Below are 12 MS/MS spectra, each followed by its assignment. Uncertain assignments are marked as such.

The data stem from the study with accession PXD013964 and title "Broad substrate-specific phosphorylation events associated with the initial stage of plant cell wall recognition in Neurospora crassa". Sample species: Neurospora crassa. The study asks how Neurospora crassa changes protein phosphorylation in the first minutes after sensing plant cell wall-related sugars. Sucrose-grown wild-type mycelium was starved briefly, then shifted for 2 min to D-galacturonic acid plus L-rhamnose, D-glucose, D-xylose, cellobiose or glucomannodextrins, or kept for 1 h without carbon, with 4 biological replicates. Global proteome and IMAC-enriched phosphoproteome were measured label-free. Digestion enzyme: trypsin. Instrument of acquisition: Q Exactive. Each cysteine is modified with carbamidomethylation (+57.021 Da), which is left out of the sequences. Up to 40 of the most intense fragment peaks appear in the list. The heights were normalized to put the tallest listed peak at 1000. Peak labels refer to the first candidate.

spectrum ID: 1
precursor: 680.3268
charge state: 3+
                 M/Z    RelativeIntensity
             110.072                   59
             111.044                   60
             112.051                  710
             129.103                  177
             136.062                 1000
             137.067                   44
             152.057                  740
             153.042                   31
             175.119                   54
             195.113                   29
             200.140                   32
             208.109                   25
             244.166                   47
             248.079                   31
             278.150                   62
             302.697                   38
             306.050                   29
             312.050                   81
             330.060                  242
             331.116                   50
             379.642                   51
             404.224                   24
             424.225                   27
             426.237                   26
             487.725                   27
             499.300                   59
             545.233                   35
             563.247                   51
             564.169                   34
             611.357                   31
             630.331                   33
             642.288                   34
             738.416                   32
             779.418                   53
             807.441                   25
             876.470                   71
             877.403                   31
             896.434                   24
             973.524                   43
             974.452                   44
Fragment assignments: [(129.103, "y1-H2O"), (200.140, "b2"), (244.166, "y2"), (611.357, "b6"), (738.416, "y7-H3PO4")]
Leading candidate: KAQSPVPEAKS[Phospho]PTVQS[Phospho]PK
How sure: weak, 45%
Also possible: KAQSPVPEAKS[Phospho]PT[Phospho]VQSPK (very weak, 5%); none of these (weak, 50%)

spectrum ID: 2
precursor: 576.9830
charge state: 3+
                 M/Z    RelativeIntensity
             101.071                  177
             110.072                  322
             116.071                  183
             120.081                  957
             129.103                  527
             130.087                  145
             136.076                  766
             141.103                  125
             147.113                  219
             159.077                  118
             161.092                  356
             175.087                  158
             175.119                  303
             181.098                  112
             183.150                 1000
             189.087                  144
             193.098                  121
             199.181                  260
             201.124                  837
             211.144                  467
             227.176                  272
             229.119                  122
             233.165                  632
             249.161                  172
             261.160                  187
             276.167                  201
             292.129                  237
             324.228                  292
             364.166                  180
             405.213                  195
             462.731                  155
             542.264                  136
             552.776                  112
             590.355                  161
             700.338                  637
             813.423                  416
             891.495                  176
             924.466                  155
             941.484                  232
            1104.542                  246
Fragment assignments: [(101.071, "Q immonium"), (110.072, "H immonium"), (136.076, "Y immonium"), (161.092, "a2"), (175.119, "y1"), (189.087, "b2"), (276.167, "y2"), (324.228, "PIL internal"), (405.213, "y3"), (462.731, "y8-NH3 2+"), (542.264, "y4"), (552.776, "y9 2+"), (700.338, "y6"), (813.423, "y7"), (941.484, "y8"), (1104.542, "y9")]
Leading candidate: TSPILLYQIGTHETR
How sure: very strong, 99%
Also possible: none close
Mods: none; Calculated monoisotopic mass: 1727.9206 Da; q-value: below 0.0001

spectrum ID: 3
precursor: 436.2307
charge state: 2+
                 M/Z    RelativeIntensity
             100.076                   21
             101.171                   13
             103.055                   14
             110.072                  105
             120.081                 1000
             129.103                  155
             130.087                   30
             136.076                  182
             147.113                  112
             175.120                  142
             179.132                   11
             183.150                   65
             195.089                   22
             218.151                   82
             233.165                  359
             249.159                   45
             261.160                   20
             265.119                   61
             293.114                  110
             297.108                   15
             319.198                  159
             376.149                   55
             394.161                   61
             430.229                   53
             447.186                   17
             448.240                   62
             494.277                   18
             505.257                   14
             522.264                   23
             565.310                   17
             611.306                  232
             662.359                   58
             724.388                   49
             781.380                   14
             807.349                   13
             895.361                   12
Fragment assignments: [(120.081, "F immonium"), (129.103, "y1-H2O"), (130.087, "y1-NH3"), (136.076, "Y immonium"), (147.113, "y1"), (218.151, "y2"), (233.165, "a2"), (261.160, "b2"), (265.119, "YE-CO internal"), (293.114, "YE internal"), (319.198, "y3"), (376.149, "YET-H2O internal"), (394.161, "YET internal"), (430.229, "y4-H2O"), (448.240, "y4"), (611.306, "y5"), (724.388, "y6")]
Leading candidate: FLYETAK
How sure: very strong, 99%
Also possible: none close
Mods: none; Calculated monoisotopic mass: 870.4487 Da; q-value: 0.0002

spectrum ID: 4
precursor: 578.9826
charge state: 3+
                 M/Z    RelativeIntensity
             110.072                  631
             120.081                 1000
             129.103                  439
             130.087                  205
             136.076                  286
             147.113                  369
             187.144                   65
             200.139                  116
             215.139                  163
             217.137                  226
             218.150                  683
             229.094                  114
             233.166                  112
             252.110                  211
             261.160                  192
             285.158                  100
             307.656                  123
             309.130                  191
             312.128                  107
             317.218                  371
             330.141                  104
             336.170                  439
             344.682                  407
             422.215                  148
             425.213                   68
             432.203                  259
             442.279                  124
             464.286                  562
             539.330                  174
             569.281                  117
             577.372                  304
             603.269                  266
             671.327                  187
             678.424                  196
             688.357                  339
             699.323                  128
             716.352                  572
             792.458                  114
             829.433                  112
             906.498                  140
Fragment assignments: [(110.072, "H immonium"), (120.081, "F immonium"), (129.103, "y1-H2O"), (130.087, "y1-NH3"), (147.113, "y1"), (187.144, "TL-CO internal"), (200.139, "y2-H2O"), (215.139, "TL internal"), (218.150, "y2"), (229.094, "NN internal"), (233.166, "LF-CO internal"), (252.110, "HN internal"), (261.160, "LF internal"), (285.158, "NGL internal"), (309.130, "HNG internal"), (312.128, "NNT-H2O internal"), (317.218, "y3"), (330.141, "NNT internal"), (422.215, "HNGL internal"), (432.203, "b3"), (464.286, "y4"), (577.372, "y5"), (603.269, "b5"), (678.424, "y6"), (688.357, "a6"), (699.323, "b6-NH3"), (716.352, "b6"), (792.458, "y7"), (829.433, "b7"), (906.498, "y8")]
Leading candidate: FFHNGLINNTLFVAK
How sure: very strong, 99%
Also possible: none close
Mods: none; Calculated monoisotopic mass: 1733.9253 Da; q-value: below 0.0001

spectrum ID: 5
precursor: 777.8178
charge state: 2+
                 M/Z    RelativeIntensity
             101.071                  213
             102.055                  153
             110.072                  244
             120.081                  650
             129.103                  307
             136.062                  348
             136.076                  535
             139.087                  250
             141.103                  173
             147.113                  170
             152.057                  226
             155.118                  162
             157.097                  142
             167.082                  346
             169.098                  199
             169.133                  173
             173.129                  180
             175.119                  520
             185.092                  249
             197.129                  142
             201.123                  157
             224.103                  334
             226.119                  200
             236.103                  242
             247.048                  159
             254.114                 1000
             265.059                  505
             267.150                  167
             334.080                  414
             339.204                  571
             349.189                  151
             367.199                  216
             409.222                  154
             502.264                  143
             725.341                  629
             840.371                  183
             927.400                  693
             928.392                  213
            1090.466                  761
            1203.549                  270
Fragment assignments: [(120.081, "F immonium"), (136.076, "Y immonium"), (157.097, "PS-CO internal"), (167.082, "b2-H3PO4"), (173.129, "SL-CO internal"), (185.092, "PS internal"), (201.123, "SL internal"), (247.048, "b2-H2O"), (254.114, "b3-H3PO4"), (265.059, "b2"), (334.080, "b3-H2O"), (367.199, "b4-H3PO4"), (409.222, "y3"), (725.341, "y6"), (840.371, "y7"), (927.400, "y8"), (1090.466, "y9"), (1203.549, "y10")]
Leading candidate: S[Phospho]PSLYSDANMSRF
How sure: strong, 95%
Also possible: SPS[Phospho]LYSDANMSRF (very weak, 5%)
Mods: phosphorylation on S1; Calculated monoisotopic mass: 1553.6222 Da; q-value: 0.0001

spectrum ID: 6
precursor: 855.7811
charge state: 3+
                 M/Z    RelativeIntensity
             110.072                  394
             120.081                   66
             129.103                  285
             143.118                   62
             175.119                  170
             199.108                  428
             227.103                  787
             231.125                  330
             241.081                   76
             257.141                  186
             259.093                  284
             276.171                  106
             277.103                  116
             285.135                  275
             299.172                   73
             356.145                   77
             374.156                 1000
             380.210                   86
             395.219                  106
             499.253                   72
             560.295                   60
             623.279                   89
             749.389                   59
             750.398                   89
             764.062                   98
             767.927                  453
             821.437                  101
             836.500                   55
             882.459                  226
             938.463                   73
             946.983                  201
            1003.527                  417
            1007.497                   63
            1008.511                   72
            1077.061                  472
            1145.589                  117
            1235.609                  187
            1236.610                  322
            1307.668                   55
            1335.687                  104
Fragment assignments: [(110.072, "H immonium"), (120.081, "F immonium"), (175.119, "y1"), (276.171, "b2"), (299.172, "INA internal"), (395.219, "b3-H2O"), (560.295, "b4"), (764.062, "y20 3+"), (767.927, "y13 2+"), (882.459, "y16 2+"), (938.463, "y17-NH3 2+"), (946.983, "y17 2+"), (1003.527, "y18 2+"), (1077.061, "y19 2+"), (1145.589, "y20 2+")]
Leading candidate: FKHFIEGGDLGNREEHINALIR
How sure: strong, 90%
Also possible: none close
Mods: none; Calculated monoisotopic mass: 2564.3248 Da; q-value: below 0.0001

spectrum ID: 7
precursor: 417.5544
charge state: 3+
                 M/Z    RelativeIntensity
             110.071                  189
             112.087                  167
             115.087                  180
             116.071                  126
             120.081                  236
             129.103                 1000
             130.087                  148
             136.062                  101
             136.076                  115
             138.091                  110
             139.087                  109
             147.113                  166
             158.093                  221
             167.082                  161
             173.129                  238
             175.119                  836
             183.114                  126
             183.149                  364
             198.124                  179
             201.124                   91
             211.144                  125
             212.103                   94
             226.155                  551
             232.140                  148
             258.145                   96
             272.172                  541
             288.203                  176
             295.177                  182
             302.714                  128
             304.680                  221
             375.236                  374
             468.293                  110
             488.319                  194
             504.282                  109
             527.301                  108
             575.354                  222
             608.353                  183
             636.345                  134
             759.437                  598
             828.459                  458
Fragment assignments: [(112.087, "R-NH3 immonium"), (158.093, "y1-NH3"), (175.119, "y1"), (288.203, "y2"), (375.236, "y3"), (488.319, "y4"), (527.301, "y10-H3PO4 2+"), (575.354, "y5"), (759.437, "y7"), (828.459, "y8-H3PO4")]
Leading candidate: VPKS[Phospho]PSSLSLR
How sure: strong, 95%
Also possible: none close
Mods: phosphorylation on S4; Calculated monoisotopic mass: 1249.6432 Da; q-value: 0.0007

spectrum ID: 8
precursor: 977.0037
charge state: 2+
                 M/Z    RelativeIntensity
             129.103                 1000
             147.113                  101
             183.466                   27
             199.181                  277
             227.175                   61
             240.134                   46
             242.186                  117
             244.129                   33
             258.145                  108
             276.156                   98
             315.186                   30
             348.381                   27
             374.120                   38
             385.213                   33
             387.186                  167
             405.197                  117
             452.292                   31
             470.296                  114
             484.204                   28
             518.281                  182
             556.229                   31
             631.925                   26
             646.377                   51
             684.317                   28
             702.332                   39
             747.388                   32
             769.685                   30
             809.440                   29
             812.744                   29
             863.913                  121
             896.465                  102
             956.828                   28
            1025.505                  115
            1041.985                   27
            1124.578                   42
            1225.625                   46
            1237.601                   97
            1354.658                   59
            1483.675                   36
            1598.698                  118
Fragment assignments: [(129.103, "y1-H2O"), (147.113, "y1"), (199.181, "a2"), (227.175, "b2"), (242.186, "LK internal"), (244.129, "KD internal"), (258.145, "y2-H2O"), (276.156, "y2"), (374.120, "DEE internal"), (387.186, "y3-H2O"), (405.197, "y3"), (452.292, "b4-H2O"), (470.296, "b4"), (518.281, "y4"), (646.377, "y5"), (809.440, "y6"), (863.913, "y14 2+"), (896.465, "y7"), (1025.505, "y8"), (1124.578, "y9"), (1225.625, "y10"), (1354.658, "y11")]
Leading candidate: ILKDEETVESYKIEEK
How sure: very strong, 99%
Also possible: none close
Mods: none; Calculated monoisotopic mass: 1951.9990 Da; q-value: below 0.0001

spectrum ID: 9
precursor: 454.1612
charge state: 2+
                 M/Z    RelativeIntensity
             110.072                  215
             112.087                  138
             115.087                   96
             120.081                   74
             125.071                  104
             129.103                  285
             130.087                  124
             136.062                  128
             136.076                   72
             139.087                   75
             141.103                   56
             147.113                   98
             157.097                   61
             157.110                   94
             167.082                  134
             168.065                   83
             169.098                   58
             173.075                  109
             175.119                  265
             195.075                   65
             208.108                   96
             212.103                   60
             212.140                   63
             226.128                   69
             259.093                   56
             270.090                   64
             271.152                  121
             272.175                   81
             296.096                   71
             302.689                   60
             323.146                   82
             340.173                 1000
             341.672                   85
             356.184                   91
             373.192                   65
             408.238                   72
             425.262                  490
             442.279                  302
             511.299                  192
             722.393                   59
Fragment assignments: [(112.087, "R-NH3 immonium"), (157.110, "y1-H2O"), (175.119, "y1"), (442.279, "y4"), (511.299, "y5-H3PO4")]
Leading candidate: S[Phospho]MS[Phospho]PAVR
How sure: strong, 90%
Also possible: none close
Mods: phosphorylation on S1 and phosphorylation on S3; Calculated monoisotopic mass: 906.3072 Da; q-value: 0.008

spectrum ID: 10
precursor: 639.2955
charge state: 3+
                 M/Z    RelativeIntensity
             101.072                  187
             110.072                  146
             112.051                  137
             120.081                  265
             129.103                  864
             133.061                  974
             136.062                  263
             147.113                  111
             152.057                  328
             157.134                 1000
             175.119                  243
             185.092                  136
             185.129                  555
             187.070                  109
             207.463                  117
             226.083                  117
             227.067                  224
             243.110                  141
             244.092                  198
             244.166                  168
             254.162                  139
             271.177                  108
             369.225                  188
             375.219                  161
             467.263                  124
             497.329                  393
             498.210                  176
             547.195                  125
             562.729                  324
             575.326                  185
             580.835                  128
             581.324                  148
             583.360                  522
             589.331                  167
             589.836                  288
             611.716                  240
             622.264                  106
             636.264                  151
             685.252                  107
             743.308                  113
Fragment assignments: [(129.103, "y1-H2O"), (147.113, "y1"), (157.134, "a2"), (185.129, "b2"), (244.166, "y2"), (497.329, "y4"), (636.264, "y12-H2O 2+")]
Leading candidate: ALAGGLGSGTAS[Phospho]AGST[Phospho]PRPK
How sure: very weak, 20%
Also possible: ALAGGLGSGTASAGS[Phospho]T[Phospho]PRPK (very weak, 10%); ALAGGLGSGT[Phospho]ASAGST[Phospho]PRPK (very weak, 10%); ALAGGLGS[Phospho]GTASAGST[Phospho]PRPK (very weak, 5%); none of these (weak, 55%)

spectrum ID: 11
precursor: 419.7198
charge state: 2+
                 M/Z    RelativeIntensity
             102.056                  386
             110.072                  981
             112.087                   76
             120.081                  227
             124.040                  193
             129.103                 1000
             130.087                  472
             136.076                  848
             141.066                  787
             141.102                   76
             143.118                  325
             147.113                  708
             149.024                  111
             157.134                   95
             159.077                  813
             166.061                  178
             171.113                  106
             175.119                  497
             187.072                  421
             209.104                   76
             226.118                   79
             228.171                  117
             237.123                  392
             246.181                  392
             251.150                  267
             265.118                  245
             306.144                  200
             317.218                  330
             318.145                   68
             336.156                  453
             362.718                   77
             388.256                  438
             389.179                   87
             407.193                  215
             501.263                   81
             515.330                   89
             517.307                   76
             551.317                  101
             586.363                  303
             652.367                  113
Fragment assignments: [(102.056, "E immonium"), (129.103, "y1-H2O"), (130.087, "y1-NH3"), (136.076, "Y immonium"), (147.113, "y1"), (159.077, "a2"), (187.072, "b2"), (228.171, "y2-H2O"), (246.181, "y2"), (306.144, "YAA internal"), (317.218, "y3"), (318.145, "TYA-H2O internal"), (336.156, "TYA internal"), (388.256, "y4"), (407.193, "TYAA internal"), (551.317, "y5"), (652.367, "y6")]
Leading candidate: GETYAAVK
How sure: very strong, 99%
Also possible: none close
Mods: none; Calculated monoisotopic mass: 837.4232 Da; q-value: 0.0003

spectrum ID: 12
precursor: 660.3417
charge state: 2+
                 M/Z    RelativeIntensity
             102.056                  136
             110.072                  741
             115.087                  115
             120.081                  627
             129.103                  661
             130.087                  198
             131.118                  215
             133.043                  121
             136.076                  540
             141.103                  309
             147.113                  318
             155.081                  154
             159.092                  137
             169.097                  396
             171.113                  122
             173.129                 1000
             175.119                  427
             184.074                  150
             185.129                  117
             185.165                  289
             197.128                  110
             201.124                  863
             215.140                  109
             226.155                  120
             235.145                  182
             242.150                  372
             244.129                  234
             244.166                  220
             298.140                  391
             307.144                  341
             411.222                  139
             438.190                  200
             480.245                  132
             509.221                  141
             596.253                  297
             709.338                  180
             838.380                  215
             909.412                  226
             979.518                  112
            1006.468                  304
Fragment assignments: [(102.056, "E immonium"), (129.103, "y1-H2O"), (130.087, "y1-NH3"), (133.043, "C(cam) immonium"), (147.113, "y1"), (173.129, "a2"), (201.124, "b2"), (298.140, "PAE internal"), (307.144, "y2"), (411.222, "LPAE internal"), (509.221, "y4"), (596.253, "y5"), (709.338, "y6"), (838.380, "y7"), (909.412, "y8"), (1006.468, "y9")]
Leading candidate: SLLPAEISAMCK
How sure: very strong, 99%
Also possible: none close
Mods: only the fixed ones; Calculated monoisotopic mass: 1318.6625 Da; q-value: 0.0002